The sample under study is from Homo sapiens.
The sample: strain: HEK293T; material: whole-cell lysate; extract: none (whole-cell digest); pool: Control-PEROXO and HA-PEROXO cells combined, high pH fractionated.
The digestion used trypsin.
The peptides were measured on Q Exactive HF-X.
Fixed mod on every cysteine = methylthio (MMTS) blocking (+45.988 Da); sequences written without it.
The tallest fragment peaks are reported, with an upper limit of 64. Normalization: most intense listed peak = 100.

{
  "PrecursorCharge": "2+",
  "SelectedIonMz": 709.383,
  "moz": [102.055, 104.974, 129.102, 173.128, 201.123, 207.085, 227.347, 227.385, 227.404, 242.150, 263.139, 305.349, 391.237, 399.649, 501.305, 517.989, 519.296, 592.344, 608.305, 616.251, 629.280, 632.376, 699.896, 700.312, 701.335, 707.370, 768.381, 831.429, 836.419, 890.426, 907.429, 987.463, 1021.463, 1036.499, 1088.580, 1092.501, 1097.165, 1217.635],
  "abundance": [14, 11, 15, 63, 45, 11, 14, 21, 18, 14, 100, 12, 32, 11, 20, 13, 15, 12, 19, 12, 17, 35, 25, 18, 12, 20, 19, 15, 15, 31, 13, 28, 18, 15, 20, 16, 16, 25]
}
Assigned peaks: 263.139 = y2 | 391.237 = y3 | 519.296 = y4 | 632.376 = y5 | 1088.580 = y9 | 1217.635 = y10 | 201.123 = b2 | 768.381 = b7-H2O | 173.128 = a2 | 242.150 = internal LQ | 102.055 = imm E
First choice: TVEDDLLLQKPF, probability 99%
Modifications: none | Chemical formula: C65H104N14O21 | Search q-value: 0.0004 | From protein: Protein FRA10AC1 (FRA10AC1, Q70Z53) | Location: 27-38 | Cleavage: one end was not made by the enzyme | Order not shown by the fragments: T1-V2, D4-L7, P11-F12